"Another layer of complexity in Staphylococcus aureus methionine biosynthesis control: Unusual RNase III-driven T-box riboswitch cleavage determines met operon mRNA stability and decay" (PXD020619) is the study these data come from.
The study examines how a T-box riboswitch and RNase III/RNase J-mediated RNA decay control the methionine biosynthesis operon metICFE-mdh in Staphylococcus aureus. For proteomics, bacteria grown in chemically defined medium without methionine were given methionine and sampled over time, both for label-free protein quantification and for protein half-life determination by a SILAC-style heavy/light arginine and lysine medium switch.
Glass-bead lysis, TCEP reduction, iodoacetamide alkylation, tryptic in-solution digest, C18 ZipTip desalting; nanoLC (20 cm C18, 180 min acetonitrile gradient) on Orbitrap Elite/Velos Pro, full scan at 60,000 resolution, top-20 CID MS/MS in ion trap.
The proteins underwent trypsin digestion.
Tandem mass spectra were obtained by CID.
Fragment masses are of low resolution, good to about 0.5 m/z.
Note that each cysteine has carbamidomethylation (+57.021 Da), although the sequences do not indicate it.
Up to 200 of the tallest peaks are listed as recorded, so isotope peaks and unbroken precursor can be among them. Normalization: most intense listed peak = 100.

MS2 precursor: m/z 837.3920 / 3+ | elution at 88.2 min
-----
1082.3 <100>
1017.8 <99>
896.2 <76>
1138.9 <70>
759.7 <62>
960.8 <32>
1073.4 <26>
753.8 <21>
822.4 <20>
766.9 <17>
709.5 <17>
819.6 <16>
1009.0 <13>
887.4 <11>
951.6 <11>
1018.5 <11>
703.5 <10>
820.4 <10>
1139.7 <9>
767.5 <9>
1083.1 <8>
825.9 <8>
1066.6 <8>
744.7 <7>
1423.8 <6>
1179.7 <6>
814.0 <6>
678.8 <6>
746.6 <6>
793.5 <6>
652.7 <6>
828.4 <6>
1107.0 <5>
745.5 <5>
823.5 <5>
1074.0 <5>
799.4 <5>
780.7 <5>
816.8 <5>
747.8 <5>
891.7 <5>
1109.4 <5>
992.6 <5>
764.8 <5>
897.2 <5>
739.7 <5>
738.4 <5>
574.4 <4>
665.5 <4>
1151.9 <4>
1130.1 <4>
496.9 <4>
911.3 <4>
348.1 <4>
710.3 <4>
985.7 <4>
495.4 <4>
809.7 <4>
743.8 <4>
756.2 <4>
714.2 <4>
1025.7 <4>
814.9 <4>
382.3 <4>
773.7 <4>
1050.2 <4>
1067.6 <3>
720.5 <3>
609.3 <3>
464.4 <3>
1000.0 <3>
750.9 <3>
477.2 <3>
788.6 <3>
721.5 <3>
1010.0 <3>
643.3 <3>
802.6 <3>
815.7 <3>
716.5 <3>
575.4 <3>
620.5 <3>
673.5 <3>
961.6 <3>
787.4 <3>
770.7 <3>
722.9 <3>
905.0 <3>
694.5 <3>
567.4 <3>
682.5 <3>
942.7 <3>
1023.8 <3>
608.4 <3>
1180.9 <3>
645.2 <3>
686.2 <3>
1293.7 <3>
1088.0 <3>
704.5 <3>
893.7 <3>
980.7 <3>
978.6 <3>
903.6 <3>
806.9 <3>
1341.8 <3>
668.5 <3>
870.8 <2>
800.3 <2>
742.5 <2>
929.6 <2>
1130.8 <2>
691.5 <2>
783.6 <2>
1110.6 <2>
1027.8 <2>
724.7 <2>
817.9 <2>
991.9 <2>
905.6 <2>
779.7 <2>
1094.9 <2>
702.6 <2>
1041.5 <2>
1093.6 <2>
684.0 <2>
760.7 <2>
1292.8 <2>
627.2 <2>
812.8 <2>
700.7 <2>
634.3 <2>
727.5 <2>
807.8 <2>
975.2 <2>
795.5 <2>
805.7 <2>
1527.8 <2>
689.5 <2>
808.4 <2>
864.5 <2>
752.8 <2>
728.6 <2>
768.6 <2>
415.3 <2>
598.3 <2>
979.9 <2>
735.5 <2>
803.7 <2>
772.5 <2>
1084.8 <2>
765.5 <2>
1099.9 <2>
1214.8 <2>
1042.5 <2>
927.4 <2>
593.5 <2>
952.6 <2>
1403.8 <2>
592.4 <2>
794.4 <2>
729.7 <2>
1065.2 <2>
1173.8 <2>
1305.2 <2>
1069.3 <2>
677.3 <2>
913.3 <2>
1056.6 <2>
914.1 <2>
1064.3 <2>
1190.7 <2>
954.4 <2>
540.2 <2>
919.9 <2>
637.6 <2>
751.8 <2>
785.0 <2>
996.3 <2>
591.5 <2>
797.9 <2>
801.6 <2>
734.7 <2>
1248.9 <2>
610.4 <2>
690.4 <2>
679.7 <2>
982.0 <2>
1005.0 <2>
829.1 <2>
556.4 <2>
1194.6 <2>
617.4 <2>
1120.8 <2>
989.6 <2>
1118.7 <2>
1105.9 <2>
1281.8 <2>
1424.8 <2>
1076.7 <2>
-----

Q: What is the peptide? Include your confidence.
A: AYLENEEEDNPTIGDM[Oxidation]IGDKLK (secure, 99%)

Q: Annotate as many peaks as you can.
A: b3+ = 348.1, b4+ = 477.2, y6+ = 673.5, b12++ = 703.5, y13++ = 709.5, y20+++ or b13++ = 759.7, y14++ = 766.9, y15-H2O++ = 822.4, y16-NH3++ or y16-H2O++ = 887.4, y16++ = 896.2, y17-H2O++ = 951.6, y17++ = 960.8, y9+ = 992.6, y18++ = 1017.8, y19-H2O++ or y19-NH3++ = 1073.4, y19++ = 1082.3, y20++ = 1138.9

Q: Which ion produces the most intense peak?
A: The signal at m/z 1082.3 is annotated y19++: the last 19 residues (ENEEEDNPTIGDMIGDKLK), charge 2+.

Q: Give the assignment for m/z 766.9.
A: That's y14++ at m/z 766.9, in other words the last 14 residues (DNPTIGDMIGDKLK), charge 2+.